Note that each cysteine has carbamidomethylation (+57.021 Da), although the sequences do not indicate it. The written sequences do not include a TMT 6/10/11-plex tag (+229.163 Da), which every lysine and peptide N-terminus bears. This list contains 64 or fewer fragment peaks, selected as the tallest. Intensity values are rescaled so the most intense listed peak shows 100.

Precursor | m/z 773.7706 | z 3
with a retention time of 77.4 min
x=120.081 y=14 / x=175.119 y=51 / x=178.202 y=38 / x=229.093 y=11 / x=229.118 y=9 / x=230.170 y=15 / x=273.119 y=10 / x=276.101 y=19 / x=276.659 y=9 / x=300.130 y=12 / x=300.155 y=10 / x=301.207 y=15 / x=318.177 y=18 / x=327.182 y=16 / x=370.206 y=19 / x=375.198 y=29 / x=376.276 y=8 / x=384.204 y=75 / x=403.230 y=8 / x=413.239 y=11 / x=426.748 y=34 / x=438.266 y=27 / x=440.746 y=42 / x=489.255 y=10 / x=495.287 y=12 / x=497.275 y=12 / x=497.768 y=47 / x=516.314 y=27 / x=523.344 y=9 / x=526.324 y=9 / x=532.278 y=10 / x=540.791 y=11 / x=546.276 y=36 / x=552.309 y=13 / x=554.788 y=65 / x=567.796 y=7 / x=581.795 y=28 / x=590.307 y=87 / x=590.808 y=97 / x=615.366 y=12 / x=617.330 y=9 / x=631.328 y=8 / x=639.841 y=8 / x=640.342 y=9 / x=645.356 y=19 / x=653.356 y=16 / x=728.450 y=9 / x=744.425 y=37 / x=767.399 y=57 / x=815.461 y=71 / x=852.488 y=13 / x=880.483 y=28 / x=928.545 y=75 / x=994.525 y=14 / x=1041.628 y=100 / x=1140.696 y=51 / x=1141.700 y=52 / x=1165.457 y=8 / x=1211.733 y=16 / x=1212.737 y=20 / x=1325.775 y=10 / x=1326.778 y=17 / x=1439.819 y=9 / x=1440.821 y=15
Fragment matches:
- y(1), 175.119
- y(3), 403.230
- y(4), 516.314
- y(5), 645.356
- y(6), 744.425
- y(7), 815.461
- y(8), 928.545
- y(9), 1041.628
- y(10), 1140.696
- y(11), 1211.733
- y(12), 1325.775
- y(13), 1439.819
- b(1), 301.207
- b(2), 438.266
- b(3), 495.287
- b(4), 552.309
- b(4)++, 276.659
- b(5), 653.356
- b(5)++, 327.182
- b(6), 767.399
- b(6)++, 384.204
- b(7), 880.483
- b(7)++, 440.746
- b(8), 994.525
- b(8)++, 497.768
- b(9)++, 554.788
- b(10)++, 590.307
- b(11)++, 639.841
- y(2)-NH3, 273.119
- b(5)-H2O++, 318.177
- b(6)-H2O++, 375.198
- b(8)-NH3++, 489.255
- b(9)-NH3++, 546.276
- b(10)-NH3++, 581.795
- b(11)-NH3++, 631.328
- a(7), 852.488
- int. NN, 229.093
- int. VE, 229.118
- int. NNA, 300.130
- int. AVE, 300.155
- int. LAVE, 413.239
- cleaved tag, 230.170
- b(10)++ M+1, 590.808
- b(11)++ M+1, 640.342
- y(10) M+1, 1141.700
- y(11) M+1, 1212.737
- y(13) M+1, 1440.821
Possible sequences:
* AHGGTNINNAVLLAVELLDR | very strong, 99%
Calculated mass: 2318.2909 Da
Mass error: -0.4 ppm
Bonds covered: 18 of 19
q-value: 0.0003
Protein match: Inter alpha-trypsin inhibitor, heavy chain 4 (Itih4, A6X935)
Residues: 346-365
Protein's organism: Mus musculus
Stretches of unproven order: L18-D19

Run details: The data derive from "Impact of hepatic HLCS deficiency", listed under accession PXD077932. Species sampled: Mus musculus. Experimental condition: run type: fraction series; material: liver; genotype: Hlcs floxed; time: 24 h fasted; tmt mix: eGFP-injected control and iCre-injected Hlcs liver knockout; fraction: 8. The proteins had been digested by trypsin. Instrument used: Orbitrap Fusion Lumos. Fragmentation used: HCD.